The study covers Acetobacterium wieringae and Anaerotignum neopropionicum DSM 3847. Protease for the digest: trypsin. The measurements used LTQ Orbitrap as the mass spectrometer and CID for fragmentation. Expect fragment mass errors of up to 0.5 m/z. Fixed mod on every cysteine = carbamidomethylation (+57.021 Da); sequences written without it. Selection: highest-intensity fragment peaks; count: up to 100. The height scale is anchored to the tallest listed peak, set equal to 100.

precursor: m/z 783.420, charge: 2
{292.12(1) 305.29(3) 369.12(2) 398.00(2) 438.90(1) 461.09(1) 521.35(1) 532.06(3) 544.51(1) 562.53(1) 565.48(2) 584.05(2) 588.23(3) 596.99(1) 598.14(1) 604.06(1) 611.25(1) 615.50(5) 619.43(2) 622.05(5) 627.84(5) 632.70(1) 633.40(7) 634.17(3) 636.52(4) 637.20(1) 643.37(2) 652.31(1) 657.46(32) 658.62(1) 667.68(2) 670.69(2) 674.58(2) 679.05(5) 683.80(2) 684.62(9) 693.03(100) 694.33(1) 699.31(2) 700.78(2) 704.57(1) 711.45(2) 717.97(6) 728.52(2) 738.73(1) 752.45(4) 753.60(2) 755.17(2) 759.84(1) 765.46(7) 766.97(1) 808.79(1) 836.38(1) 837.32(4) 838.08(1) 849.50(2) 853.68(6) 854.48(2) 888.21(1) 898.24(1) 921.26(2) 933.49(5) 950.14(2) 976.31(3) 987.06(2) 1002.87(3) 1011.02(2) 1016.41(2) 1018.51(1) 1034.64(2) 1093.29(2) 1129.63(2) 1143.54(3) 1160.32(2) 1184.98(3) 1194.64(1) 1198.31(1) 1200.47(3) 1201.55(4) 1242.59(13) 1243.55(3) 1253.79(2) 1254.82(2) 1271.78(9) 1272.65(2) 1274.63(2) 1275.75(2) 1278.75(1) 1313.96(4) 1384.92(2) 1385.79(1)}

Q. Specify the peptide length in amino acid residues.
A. 15 residues in total.

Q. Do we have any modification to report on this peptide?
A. No, none.

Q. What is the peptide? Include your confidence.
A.
- AEFALTPGDKVIAAY (prob. 0.99)

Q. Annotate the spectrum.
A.
ion	m/z
y_9	933.49
y_10	1034.64
b_6	633.40
b_12	1242.59
b_13^2	657.46
b_14^2	693.03
y_12-17	1201.55
b_12 M+1	1243.55

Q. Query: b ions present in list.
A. b6, b12, b13 and b14.

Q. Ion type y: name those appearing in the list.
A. y9 and y10.